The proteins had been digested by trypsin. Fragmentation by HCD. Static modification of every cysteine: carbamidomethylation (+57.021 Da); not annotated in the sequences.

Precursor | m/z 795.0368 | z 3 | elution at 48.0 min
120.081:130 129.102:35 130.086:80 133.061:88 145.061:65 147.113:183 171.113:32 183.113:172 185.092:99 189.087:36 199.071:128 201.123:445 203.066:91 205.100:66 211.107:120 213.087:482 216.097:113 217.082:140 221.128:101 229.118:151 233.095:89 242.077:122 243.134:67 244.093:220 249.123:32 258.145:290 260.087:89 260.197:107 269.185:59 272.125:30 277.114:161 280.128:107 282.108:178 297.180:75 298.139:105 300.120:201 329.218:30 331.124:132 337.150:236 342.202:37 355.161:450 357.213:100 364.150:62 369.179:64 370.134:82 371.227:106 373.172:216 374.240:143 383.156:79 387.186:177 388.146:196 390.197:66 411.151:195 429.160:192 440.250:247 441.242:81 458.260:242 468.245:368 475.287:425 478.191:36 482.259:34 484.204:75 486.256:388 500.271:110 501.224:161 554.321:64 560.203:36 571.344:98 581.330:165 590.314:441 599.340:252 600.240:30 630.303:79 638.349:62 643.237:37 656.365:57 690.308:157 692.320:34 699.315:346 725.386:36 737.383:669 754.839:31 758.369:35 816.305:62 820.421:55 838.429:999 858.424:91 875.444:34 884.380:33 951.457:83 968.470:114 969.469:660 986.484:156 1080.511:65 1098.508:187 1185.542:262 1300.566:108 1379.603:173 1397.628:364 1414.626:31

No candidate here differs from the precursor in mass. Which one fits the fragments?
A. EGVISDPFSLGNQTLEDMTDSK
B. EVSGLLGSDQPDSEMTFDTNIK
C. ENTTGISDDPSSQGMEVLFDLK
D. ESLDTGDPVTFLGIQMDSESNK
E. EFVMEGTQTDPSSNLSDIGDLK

B

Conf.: very strong
Fragment matches: 120.081 F immonium | 129.102 y1-H2O+ | 130.086 y1-NH3+ | 145.061 internal-SG | 147.113 y1+ | 171.113 internal-GL | 185.092 internal-PD-CO | 189.087 internal-SE-CO | 199.071 internal-SE-H2O | 201.123 a2+ | 203.066 internal-SD | 205.100 internal-MT-CO | 211.107 b2-H2O+ | 213.087 internal-PD | 216.097 internal-TN | 217.082 internal-SE | 221.128 internal-TF-CO | 229.118 b2+ | 233.095 internal-MT | 242.077 internal-GSD-H2O | 244.093 internal-DQ | 249.123 internal-TF | 258.145 internal-SGL | 260.087 internal-GSD | 260.197 y2+ | 282.108 internal-PDS-H2O | 298.139 b3-H2O+ | 300.120 internal-PDS | 331.124 internal-SDQ | 355.161 b4-H2O+ | 357.213 y3-NH3+ | 364.150 internal-TFD | 371.227 internal-SGLL | 373.172 b4+ | 374.240 y3+ | 388.146 internal-GSDQ | 429.160 internal-PDSE | 458.260 y4-NH3+ | 468.245 b5-H2O+ | 475.287 y4+ | 478.191 internal-FDTN | 486.256 b5+ | 560.203 internal-PDSEM | 571.344 a6+ | 581.330 b6-H2O+ | 590.314 y5+ | 599.340 b6+ | 638.349 b7-H2O+ | 656.365 b7+ | 690.308 y12-H2O++ | 699.315 y12++ | 725.386 b8-H2O+ | 737.383 y6+ | 754.839 y13-NH3++ | 820.421 y7-H2O+ | 838.429 y7+ | 858.424 b9+ | 884.380 y16-NH3++ | 951.457 y8-H2O+ | 968.470 b10-H2O+ | 969.469 y8+ | 986.484 b10+ | 1080.511 y9-H2O+ | 1098.508 y9+ | 1185.542 y10+ | 1300.566 y11+ | 1379.603 y12-H2O+ | 1397.628 y12+ | 1414.626 b14+